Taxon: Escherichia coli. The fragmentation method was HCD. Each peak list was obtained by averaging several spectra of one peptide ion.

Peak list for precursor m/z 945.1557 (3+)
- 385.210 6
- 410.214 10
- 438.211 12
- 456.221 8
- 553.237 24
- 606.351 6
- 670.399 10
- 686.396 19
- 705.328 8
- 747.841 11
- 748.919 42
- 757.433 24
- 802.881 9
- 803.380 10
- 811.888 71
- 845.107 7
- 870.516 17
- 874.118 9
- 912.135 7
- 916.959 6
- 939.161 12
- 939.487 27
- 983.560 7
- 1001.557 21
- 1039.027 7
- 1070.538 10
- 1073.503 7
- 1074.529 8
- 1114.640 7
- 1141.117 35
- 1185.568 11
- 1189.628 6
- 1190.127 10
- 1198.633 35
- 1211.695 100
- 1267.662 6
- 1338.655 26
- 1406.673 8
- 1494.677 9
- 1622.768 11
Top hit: VNSHN(+0.98)GEELRGYHKPIMLAGGIGNIR [90%]
PTMs: deamidation on N5 | Calculated mass: 2832.4453 Da | Bonds covered: 13 of 25 | Protein: Phosphoribosylformylglycinamidine synthase (purL, P15254) | Organism: Escherichia coli
Peak assignments: 410.214 [a4]; 438.211 [b4]; 553.237 [b5]; 606.351 [y12²⁺]; 670.399 [y13²⁺]; 686.396 [y7]; 747.841 [b13²⁺]; 757.433 [y8]; 802.881 [b14-H2O²⁺]; 803.380 [b14-NH3²⁺]; 811.888 [b14²⁺]; 845.107 [y23³⁺]; 870.516 [y9]; 874.118 [y24³⁺]; 912.135 [y25³⁺]; 916.959 [b16²⁺]; 939.161 [precursor-H2O³⁺]; 939.487 [precursor-NH3³⁺]; 983.560 [y18²⁺]; 1001.557 [y10]; 1039.027 [b18²⁺]; 1074.529 [b19²⁺]; 1114.640 [y11]; 1141.117 [y21²⁺]; 1189.628 [y22-H2O²⁺]; 1190.127 [y22-NH3²⁺]; 1198.633 [y22²⁺]; 1211.695 [y12]; 1494.677 [b13]; 1622.768 [b14]